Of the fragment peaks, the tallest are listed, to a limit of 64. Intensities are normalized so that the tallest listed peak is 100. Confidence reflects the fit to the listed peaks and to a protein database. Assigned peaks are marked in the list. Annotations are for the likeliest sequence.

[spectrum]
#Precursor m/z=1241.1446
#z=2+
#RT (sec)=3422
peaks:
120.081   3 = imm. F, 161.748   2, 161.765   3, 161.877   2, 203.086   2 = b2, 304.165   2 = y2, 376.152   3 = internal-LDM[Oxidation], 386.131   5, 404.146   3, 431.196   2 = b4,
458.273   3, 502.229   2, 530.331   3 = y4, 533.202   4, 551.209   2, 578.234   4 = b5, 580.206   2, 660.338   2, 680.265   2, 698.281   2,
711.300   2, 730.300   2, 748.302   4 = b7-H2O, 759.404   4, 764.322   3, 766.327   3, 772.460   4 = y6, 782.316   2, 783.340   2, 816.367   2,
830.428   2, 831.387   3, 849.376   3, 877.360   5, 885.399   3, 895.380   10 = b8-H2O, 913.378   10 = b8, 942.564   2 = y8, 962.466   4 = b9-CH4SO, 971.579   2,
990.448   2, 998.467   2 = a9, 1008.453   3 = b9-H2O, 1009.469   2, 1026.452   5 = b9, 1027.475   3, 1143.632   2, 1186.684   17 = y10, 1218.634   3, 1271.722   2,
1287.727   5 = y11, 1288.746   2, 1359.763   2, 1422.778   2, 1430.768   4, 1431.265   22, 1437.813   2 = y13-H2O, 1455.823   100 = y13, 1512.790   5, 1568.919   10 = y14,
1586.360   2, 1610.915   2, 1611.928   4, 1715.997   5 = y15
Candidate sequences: {"MALDM[Oxidation]STFIPATPFGILELLER": "99%"}
PTMs: oxidation on M5
Chemical formula: C113H181N25O33S2
Calculated monoisotopic mass: 2480.2695 Da
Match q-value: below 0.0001
Protein: Bifunctional protein FolD (folD, F0RF32)
Precursor neutral mass: 2480.275 Da

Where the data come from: The study's record names Cellulophaga lytica and Pseudosulfitobacter pseudonitzschiae. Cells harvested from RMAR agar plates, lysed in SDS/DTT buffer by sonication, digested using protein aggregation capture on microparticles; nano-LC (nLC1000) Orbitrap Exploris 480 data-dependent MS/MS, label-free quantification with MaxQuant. Sample details: material: cells from agar colonies; medium: RMAR agar (1.2% agar). Digested with trypsin. Instrument: Orbitrap Exploris 480 (fragmentation by HCD).